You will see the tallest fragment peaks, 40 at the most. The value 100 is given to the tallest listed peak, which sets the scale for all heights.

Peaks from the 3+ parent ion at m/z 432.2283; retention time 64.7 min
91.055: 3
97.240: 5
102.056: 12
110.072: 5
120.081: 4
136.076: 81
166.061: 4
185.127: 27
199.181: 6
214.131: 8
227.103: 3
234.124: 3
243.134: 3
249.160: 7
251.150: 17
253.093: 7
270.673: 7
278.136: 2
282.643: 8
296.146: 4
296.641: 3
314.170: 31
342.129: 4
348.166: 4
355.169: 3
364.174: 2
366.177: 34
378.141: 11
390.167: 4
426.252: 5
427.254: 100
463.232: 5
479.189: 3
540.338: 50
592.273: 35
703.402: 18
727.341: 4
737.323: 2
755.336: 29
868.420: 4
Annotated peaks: 185.127 (y1+) | 314.170 (y2+) | 427.254 (y3+) | 214.131 (y3++) | 540.338 (y4+) | 270.673 (y4++) | 703.402 (y5+) | 251.150 (b2+) | 366.177 (b3+) | 463.232 (b4+) | 592.273 (b5+) | 296.641 (b5++) | 755.336 (b6+) | 868.420 (b7+) | 348.166 (b3-H2O+) | 737.323 (b6-H2O+) | 727.341 (a6+) | 227.103 (int PE) | 243.134 (int IE) | 253.093 (int HD) | 342.129 (int DPE) | 390.167 (int PEY) | 479.189 (int HDPE) | 102.056 (immonium E) | 110.072 (immonium H) | 136.076 (immonium Y)
Top hit: IHDPEYLIER[+10.0083]
Chance of being right: 0.99
PTMs: a heavy SILAC label on R10
Calculated monoisotopic mass: 1293.6593 Da
Explained intensity: 88%
Bonds covered: 8 of 9
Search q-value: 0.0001
Protein: Aspartate--tRNA ligase, cytoplasmic (AspRS, Q9XYM1)
Residues: 462-471
Neutral mass: 1293.663 Da

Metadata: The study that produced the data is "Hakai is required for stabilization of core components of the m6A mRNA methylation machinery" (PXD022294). The sample material stems from Drosophila melanogaster. Conditions of this sample: strain: S2R+; material: cells; silac mix: Hakai knockdown (heavy) vs lacZ control knockdown (light), forward. Peptides were generated by digestion with trypsin. The fragmentation method was HCD, and the measurements were made on Q Exactive Plus.